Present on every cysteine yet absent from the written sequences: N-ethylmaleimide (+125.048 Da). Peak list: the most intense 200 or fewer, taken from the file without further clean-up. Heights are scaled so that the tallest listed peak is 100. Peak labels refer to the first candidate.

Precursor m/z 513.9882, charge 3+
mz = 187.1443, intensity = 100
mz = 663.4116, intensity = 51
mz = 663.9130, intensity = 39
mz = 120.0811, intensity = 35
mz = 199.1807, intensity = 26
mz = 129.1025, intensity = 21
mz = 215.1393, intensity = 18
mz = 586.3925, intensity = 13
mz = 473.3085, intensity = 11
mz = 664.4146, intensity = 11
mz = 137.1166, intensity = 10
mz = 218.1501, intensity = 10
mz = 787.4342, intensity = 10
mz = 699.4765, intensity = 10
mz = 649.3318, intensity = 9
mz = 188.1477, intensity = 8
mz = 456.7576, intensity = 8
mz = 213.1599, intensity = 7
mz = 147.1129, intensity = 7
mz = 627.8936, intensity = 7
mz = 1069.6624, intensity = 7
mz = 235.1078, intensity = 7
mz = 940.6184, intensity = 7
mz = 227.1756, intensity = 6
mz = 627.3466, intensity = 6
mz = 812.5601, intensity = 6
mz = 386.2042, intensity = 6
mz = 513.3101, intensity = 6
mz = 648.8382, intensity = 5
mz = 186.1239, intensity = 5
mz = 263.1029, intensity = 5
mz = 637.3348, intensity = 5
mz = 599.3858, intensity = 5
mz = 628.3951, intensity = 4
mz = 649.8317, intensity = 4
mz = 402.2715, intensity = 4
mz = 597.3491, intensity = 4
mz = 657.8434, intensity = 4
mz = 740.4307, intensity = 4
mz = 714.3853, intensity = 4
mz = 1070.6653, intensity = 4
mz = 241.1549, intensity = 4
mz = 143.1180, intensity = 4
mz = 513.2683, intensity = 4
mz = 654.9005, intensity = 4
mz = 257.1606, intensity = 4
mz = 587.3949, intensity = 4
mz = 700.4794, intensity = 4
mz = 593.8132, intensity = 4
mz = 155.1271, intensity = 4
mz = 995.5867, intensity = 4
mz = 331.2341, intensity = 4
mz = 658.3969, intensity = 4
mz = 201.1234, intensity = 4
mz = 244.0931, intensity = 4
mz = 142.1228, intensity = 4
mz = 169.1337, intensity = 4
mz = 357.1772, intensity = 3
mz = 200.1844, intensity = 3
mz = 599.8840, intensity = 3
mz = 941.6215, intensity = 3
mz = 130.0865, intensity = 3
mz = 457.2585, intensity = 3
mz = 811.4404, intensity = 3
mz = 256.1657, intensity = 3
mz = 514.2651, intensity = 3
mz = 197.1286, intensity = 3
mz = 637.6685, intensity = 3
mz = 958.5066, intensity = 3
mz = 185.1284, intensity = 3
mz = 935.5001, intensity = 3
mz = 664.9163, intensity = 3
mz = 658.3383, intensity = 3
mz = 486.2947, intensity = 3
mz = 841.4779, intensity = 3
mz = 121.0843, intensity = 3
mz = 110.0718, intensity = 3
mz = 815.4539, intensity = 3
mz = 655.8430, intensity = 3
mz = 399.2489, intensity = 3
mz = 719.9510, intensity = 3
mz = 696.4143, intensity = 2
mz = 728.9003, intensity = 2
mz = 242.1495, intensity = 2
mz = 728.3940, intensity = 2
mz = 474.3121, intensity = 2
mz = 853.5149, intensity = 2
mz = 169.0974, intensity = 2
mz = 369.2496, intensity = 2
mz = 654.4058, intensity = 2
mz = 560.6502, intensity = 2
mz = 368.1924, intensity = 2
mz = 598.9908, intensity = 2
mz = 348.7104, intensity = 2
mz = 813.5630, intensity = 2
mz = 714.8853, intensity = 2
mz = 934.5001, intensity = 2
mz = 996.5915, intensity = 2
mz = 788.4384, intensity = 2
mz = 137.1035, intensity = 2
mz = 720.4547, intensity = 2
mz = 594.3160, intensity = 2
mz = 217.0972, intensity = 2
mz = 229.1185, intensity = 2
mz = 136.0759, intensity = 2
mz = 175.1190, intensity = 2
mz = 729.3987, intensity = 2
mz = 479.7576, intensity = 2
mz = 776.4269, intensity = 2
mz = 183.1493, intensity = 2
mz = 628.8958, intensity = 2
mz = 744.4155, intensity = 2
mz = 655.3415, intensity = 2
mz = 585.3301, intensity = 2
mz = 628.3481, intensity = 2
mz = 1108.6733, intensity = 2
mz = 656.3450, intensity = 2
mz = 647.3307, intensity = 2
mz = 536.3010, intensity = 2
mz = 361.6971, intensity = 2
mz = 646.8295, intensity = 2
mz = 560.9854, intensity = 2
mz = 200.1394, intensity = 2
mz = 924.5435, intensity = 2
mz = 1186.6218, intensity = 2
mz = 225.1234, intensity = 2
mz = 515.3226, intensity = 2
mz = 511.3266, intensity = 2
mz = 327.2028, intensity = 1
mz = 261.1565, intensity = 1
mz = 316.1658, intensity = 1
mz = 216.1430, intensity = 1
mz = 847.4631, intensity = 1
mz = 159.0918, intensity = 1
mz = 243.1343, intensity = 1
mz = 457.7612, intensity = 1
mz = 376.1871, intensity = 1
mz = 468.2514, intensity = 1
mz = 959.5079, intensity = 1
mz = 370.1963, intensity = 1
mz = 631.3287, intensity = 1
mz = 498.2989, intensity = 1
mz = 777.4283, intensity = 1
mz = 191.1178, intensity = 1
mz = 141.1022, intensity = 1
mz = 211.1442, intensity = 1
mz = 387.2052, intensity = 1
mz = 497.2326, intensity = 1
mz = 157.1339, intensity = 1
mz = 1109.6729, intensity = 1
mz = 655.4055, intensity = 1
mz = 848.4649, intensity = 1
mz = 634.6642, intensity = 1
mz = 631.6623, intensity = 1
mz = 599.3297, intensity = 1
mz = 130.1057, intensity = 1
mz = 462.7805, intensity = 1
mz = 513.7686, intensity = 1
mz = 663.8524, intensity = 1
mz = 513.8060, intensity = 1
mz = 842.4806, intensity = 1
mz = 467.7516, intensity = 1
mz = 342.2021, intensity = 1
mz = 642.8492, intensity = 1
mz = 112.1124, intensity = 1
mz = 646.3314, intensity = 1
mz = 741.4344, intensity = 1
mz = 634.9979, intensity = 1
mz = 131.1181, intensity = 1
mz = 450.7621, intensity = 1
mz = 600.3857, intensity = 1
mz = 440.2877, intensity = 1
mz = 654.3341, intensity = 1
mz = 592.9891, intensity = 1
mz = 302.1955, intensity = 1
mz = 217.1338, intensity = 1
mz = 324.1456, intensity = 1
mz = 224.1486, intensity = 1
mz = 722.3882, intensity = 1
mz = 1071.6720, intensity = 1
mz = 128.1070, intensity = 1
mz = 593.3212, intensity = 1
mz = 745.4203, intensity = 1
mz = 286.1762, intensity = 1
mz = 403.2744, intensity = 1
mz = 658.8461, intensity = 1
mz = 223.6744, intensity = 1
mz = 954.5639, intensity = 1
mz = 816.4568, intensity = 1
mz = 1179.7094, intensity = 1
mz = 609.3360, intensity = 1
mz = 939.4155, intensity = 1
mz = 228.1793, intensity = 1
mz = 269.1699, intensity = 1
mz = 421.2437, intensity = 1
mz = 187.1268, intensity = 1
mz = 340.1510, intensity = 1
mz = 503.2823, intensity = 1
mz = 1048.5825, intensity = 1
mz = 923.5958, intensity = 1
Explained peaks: 147.1129 [y1], 218.1501 [y2], 331.2341 [y3], 402.2715 [y4], 473.3085 [y5], 586.3925 [y6], 699.4765 [y7], 812.5601 [y8], 940.6184 [y9], 1069.6624 [y10], 599.3858 [y11^2], 627.8936 [y12^2], 663.4116 [y13^2], 719.9510 [y14^2], 215.1393 [b2], 286.1762 [b3], 728.3940 [b7], 841.4779 [b8], 421.2437 [b8^2], 954.5639 [b9], 129.1025 [y1-H2O], 130.0865 [y1-NH3], 200.1394 [y2-H2O], 201.1234 [y2-NH3], 923.5958 [y9-NH3], 654.4058 [y13-H2O^2], 654.9005 [y13-NH3^2], 197.1286 [b2-H2O], 187.1443 [a2], 157.1339 [IA-CO internal], 185.1284 [IA internal], 186.1239 [GK internal], 199.1807 [LL-CO internal], 227.1756 [LL internal], 242.1495 [QL internal], 256.1657 [IAA internal], 257.1606 [AGK internal], 327.2028 [AAIA internal], 368.1924 [KEQ-H2O internal], 369.2496 [LIAA internal], 386.2042 [KEQ internal], 130.1057 [y1-H2O M+1], 187.1268 [GK internal M+1], 188.1477 [a2 M+1], 200.1844 [LL-CO internal M+1], 216.1430 [b2 M+1], 228.1793 [LL internal M+1], 387.2052 [KEQ internal M+1], 403.2744 [y4 M+1], 474.3121 [y5 M+1], 587.3949 [y6 M+1], 599.8840 [y11^2 M+1], 600.3857 [y11^2 M+2], 628.3951 [y12^2 M+1], 628.8958 [y12^2 M+2], 655.4055 [y13-NH3^2 M+1], 663.9130 [y13^2 M+1], 664.4146 [y13^2 M+2], 664.9163 [y13^2 M+3], 700.4794 [y7 M+1], 720.4547 [y14^2 M+1], 729.3987 [b7 M+1], 813.5630 [y8 M+1], 842.4806 [b8 M+1], 941.6215 [y9 M+1], 1070.6653 [y10 M+1], 1071.6720 [y10 M+2]
Peptide call: TIAGKEQLLIAAIAK
Probability: 0.99
Elemental formula: C70H126N18O20 | Theoretical neutral mass: 1538.9396 Da | Matched intensity: 58% | Cleavages seen: 14 of 14 | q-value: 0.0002 | Stretches of unproven order: none

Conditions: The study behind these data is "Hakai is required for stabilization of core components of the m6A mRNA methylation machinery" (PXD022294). Species: Drosophila melanogaster. Sample conditions: strain: S2R+; material: cells; silac mix: Hakai knockdown (heavy) vs lacZ control knockdown (light), forward. Digested with trypsin. Spectra were acquired by HCD fragmentation; the instrument was Q Exactive Plus.